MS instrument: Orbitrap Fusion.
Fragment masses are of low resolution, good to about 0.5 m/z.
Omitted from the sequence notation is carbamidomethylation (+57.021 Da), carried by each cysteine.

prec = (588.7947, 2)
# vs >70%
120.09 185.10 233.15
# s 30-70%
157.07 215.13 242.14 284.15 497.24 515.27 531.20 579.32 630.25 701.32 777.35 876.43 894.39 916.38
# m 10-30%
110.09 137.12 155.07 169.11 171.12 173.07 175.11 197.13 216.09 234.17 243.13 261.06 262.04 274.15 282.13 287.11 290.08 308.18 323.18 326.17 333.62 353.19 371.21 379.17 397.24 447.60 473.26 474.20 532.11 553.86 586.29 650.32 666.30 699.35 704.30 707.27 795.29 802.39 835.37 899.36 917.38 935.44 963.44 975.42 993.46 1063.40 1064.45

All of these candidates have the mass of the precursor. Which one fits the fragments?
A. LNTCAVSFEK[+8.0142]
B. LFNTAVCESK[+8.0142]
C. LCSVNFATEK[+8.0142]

Option B, LFNTAVCESK[+8.0142]. The counts of b and y ions that match are 4 for A, 11 for B and 5 for C.

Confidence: 99%
Marked peaks:
  120.09 immonium F
  137.12 y1-18
  155.07 y1
  233.15 a2
  242.14 y2
  261.06 b2
  353.19 y3-18
  371.21 y3
  531.20 y4
  532.11 y4 isotope
  630.25 y5
  701.32 y6
  802.39 y7
  899.36 y8-17
  916.38 y8
  935.44 b8
  1063.40 y9
  1064.45 y9 isotope